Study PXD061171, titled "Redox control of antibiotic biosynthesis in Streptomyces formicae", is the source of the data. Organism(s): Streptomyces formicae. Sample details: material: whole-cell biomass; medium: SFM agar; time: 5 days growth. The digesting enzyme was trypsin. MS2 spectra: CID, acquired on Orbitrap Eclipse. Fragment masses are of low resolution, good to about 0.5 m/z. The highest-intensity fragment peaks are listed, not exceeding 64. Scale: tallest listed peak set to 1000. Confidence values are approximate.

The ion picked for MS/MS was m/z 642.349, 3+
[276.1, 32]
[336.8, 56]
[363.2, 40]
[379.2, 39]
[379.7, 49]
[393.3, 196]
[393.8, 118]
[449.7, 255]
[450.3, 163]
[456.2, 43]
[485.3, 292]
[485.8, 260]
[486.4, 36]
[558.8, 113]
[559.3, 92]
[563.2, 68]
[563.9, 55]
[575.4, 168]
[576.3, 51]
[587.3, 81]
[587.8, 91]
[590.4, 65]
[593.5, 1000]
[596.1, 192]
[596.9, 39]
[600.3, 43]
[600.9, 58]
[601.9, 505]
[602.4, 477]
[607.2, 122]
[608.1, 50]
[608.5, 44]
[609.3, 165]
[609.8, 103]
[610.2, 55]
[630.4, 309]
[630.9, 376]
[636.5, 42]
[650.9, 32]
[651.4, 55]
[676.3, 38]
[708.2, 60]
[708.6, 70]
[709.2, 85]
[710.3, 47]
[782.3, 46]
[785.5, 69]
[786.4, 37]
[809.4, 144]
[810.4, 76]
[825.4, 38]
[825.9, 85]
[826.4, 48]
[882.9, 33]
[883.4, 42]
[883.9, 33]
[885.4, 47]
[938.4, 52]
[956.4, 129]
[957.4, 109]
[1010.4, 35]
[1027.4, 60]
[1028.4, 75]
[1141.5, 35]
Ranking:
  (+304.21)-AAQPILAFTTDESTR: fairly high
Modifications: a TMTpro tag on the N-terminus
Molecular formula: C78[13C]7H138N20[15N]2O28
Intensity explained: 24%
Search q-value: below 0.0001
Source protein: Pyruvate kinase (KY5_5549c, A0A291QGB3)
Position in protein: 391-405
Precursor neutral mass: 1924.025 Da
Order not fixed by the main ion series: A1-Q3, P4-I5, D11-E12, T14-R15
Fragment ions: 276.1 -> y2 | 363.2 -> y3 | 393.3 -> b5²⁺ | 485.3 -> b7²⁺ | 558.8 -> b8²⁺ | 575.4 -> b3 | 576.3 -> b3 iso1 | 607.2 -> y5 | 608.1 -> y5 iso1 | 609.3 -> b9²⁺ | 785.5 -> b5 | 786.4 -> b5 iso1 | 809.4 -> y7 | 810.4 -> y7 iso1 | 825.9 -> b13²⁺ | 956.4 -> y8 | 1027.4 -> y9